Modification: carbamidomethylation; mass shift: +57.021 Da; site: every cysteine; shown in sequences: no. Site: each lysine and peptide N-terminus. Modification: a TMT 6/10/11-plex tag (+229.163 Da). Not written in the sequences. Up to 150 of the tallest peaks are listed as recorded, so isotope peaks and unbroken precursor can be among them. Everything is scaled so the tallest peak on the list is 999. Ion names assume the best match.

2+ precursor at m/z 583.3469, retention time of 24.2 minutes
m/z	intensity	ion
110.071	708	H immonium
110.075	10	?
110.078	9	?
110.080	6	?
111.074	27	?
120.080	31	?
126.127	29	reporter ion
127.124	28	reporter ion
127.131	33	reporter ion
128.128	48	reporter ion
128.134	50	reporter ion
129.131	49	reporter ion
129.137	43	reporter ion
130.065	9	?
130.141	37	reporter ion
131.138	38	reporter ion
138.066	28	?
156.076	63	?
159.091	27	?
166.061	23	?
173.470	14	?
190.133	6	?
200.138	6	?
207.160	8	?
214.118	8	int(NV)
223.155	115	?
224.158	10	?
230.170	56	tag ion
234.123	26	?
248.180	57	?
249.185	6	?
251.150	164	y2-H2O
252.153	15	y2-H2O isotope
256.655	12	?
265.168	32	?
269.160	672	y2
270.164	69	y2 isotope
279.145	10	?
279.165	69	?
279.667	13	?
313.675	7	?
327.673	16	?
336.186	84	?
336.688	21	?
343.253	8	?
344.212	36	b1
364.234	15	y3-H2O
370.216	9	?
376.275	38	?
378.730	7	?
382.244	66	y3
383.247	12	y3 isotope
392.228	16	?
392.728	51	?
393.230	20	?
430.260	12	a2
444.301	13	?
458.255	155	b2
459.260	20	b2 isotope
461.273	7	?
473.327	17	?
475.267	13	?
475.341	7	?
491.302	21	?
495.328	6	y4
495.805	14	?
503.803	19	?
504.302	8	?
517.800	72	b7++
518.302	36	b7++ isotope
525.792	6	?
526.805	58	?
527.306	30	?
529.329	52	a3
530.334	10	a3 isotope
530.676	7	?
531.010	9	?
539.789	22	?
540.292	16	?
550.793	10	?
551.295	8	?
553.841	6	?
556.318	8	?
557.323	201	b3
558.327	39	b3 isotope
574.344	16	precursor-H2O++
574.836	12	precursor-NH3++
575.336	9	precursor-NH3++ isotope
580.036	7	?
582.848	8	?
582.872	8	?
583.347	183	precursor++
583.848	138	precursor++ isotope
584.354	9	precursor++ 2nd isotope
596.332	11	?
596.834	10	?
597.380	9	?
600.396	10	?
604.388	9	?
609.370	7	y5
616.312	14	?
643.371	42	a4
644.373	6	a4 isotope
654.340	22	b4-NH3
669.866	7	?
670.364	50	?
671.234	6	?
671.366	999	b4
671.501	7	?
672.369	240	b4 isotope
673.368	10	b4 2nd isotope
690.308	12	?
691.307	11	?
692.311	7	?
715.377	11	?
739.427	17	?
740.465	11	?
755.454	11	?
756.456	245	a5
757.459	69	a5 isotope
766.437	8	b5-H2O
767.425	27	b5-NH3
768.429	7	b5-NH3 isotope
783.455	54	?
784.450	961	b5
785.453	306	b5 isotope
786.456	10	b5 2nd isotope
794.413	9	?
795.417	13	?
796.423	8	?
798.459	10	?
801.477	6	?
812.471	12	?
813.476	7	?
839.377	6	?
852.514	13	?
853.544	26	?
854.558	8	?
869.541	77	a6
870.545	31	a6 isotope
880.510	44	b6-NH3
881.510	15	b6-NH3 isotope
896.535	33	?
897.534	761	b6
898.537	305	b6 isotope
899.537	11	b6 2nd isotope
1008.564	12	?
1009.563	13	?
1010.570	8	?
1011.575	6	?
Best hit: NNVNILHI
How sure: 0.99
Modifications: only the fixed ones; Chemical formula: C49[13C]4H89N14[15N]O14; Explained intensity: 81%; Source protein: Carboxylic ester hydrolase (CTHT_0020750, G0S3E7); Protein's organism: Chaetomium thermophilum; Neutral mass: 1164.679 Da

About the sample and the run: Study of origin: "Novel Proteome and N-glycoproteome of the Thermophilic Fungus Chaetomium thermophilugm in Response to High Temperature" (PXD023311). The sample under study is from Thermochaetoides thermophila. Sample conditions: strain: CGMCC 3.17990; material: mycelium; medium: CCM medium; time: 3 days growth; temperature: 30, 50 and 55 °C mixed in one TMT set; fraction: 11. Protease: trypsin. Data were collected with HCD fragmentation on Q Exactive Plus.